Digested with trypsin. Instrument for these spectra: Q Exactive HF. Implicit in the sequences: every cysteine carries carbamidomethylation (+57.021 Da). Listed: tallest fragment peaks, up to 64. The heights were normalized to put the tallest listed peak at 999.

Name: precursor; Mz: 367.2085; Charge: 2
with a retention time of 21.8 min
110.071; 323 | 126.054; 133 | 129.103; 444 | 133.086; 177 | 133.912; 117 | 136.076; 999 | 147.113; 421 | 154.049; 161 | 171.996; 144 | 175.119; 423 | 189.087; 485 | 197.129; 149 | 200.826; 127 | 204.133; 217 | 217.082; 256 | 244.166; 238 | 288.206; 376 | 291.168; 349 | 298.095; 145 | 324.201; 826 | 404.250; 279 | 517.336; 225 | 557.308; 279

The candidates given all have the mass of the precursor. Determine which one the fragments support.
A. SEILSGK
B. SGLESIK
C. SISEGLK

A (SEILSGK).

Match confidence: firm
Peaks accounted for: a2 at 189.087, y1-H2O at 129.103, y1 at 147.113, y3 at 291.168, y4 at 404.250, b2 at 217.082, y5 at 517.336, y2 at 204.133